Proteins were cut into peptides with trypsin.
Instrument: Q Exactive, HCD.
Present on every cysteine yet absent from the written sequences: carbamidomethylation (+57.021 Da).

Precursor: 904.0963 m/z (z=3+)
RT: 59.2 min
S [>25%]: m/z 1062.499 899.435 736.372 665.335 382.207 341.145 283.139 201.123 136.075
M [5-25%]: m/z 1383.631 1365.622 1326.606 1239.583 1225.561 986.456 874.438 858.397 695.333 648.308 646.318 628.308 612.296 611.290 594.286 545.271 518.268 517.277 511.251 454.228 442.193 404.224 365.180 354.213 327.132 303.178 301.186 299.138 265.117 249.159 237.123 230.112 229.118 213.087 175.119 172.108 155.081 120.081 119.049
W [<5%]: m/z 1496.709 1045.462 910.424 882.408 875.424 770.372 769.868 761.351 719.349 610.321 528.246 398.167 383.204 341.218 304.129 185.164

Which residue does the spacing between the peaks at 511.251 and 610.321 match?
The residue matching the gap of 99.070 is valine (V), residue mass 99.068.

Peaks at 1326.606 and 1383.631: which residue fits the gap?
The gap comes to 57.025. The residue that fits is glycine (G), residue mass 57.021.

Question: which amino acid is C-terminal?
Residue: arginine (R).

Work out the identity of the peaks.
120.081 is imm(F), 136.075 is imm(Y), 155.081 is int PG, 175.119 is y1, 201.123 is a2, 213.087 is int PD, 229.118 is b2, 230.112 is int TQ, 237.123 is int YT-CO, 265.117 is int YT, 283.139 is int PGQ, 299.138 is int YY-CO, 303.178 is y2, 327.132 is int YY, 341.145 is int PDQ, 365.180 is b4-H2O, 382.207 is int PGQV, 398.167 is int YYA, 404.224 is y3, 442.193 is int TPDQ, 454.228 is int PDQL, 511.251 is b5, 518.268 is y4, 545.271 is int PGQVY, 610.321 is b6, 612.296 is int PDQLGT, 646.318 is int PGQVYT, 648.308 is y5-NH3, 665.335 is y5, 719.349 is y6-NH3, 736.372 is y6, 882.408 is y7-NH3, 899.435 is y7, 910.424 is y15-NH3++, 1045.462 is y8-NH3, 1062.499 is y8, 1225.561 is y9, 1326.606 is y10, 1365.622 is y11-H2O, 1383.631 is y11, 1496.709 is y12

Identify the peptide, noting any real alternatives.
{"DIPGQVYTPDQLGTYYYAFNTQR": "high, 99%"}

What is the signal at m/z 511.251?
The peak at m/z 511.251 is the ion b5, which here means the first 5 residues (DIPGQ), charge 1+.

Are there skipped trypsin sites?
None.

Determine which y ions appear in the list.
y1, y2, y3, y4, y5, y6, y7, y8, y9, y10, y11 and y12.

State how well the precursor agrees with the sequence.
Compared with the calculated m/z (904.0976), the error amounts to -1.5 ppm.